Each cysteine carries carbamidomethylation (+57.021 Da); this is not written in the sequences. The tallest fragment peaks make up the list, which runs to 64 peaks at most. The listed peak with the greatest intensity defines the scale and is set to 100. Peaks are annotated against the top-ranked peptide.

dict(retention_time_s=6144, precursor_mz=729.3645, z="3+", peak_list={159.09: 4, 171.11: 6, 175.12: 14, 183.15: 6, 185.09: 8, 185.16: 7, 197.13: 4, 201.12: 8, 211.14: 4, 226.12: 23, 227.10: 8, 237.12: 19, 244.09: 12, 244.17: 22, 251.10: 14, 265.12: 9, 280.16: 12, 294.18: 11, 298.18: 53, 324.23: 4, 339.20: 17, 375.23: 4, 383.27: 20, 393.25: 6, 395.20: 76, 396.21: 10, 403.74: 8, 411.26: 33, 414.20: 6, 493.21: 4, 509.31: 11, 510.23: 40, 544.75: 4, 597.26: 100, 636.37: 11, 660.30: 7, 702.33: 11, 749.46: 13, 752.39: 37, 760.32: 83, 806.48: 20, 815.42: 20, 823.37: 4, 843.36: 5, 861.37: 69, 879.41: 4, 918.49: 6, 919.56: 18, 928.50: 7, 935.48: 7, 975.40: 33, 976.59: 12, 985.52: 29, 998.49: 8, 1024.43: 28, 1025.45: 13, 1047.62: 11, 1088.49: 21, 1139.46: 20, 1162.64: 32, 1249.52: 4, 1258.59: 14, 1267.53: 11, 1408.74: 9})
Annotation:
mz,ion
175.12,y1 +R
395.20,y3 +GY
510.23,y4 +N(+0.98)
597.26,y5 +S
760.32,y6 +Y
861.37,y7 +T
1024.43,y8 +Y
1139.46,y9 +D
1267.53,y11 +GA
185.09,b2 +SP
298.18,b3 +L
411.26,b4 +L
636.37,b6 +PQ
749.46,b7 +L
806.48,b8 +G
919.56,b9 +L
976.59,b10 +G
1047.62,b11 +A
1162.64,b12 +D
493.21,y4-NH3
843.36,y7-H2O
1249.52,y11-H2O
879.41,y16-H2O^2+
280.16,b3-H2O
393.25,b4-H2O
1408.74,b14-H2O
383.27,a4
171.11,internal LG
183.15,internal PL-CO
211.14,internal PL
226.12,internal PQ
237.12,internal YT-CO
244.09,internal GAD
251.10,internal YS
265.12,internal YT
324.23,internal PLL
339.20,internal LPQ
509.31,internal PQLGL
First choice: SPLLPQLGLGADYTYSN(+0.98)GYR (very high, 99%)
Formula: C99H148N24O32
Protein match: Outer membrane protein TolC (tolC, P02930)
Protein positions: 58-77
Protein's organism: Escherichia coli
Measured neutral mass: 2185.072 Da
Order taken from the database: S1-P2, P5-Q6, G18-Y19

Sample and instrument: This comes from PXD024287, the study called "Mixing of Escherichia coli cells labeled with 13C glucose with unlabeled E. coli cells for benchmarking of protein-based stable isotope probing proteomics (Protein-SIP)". The sample material stems from Escherichia coli. Recorded for this sample: strain: K-12; material: cell pellet; medium: M9 minimal medium with glucose. The digest was prepared with trypsin. The spectra come from Q Exactive Plus, and fragmentation was by HCD.